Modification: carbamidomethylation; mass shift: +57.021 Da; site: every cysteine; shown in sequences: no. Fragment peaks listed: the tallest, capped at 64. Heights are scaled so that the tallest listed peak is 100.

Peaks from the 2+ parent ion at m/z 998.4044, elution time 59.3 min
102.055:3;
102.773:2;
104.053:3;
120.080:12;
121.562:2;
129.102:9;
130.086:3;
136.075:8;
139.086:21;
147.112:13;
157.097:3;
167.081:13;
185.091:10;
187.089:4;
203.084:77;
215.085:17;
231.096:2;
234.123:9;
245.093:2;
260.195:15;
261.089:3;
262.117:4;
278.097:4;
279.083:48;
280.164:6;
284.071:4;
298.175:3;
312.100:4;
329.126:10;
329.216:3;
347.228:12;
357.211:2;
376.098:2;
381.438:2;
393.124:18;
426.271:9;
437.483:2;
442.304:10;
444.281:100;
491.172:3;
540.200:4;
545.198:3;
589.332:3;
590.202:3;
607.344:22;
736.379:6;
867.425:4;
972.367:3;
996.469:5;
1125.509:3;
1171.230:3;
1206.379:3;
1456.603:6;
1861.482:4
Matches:
- MM[+15.9949]NFDDTEEMEYPSLK (0.55)
- M[+15.9949]MNFDDTEEMEYPSLK (0.45)
Protein match: Benzoyl-CoA reductase, subunit C (HMPREF9195_01437, A0AA87NRR8)
Residues: 326-341
Observed mass: 1994.794 Da
Assignments for the first candidate:
102.06,imm(E)
104.05,imm(M)
120.08,imm(F)
129.10,y1-H2O
130.09,y1-NH3
136.08,imm(Y)
147.11,y1
157.10,internal-PS-CO
167.08,internal-PS-H2O
185.09,internal-PS
215.09,b2-CH4SO
231.10,internal-TE
234.12,internal-NF-CO
260.20,y2
261.09,internal-EM
262.12,internal-NF
279.08,b2
280.16,internal-PSL-H2O
298.18,internal-PSL
329.13,b3-CH4SO
329.22,y3-H2O
347.23,y3
376.10,b3-NH3
393.12,b3
426.27,y4-H2O
444.28,y4
589.33,y5-H2O
607.34,y5
736.38,y6
867.43,y7
996.47,y8
1125.51,y9
1456.60,y12

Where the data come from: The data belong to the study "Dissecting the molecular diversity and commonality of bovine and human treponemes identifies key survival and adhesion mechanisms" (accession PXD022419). Sample conditions: material: cell pellet. Digestion protease: trypsin. Recorded on Q Exactive.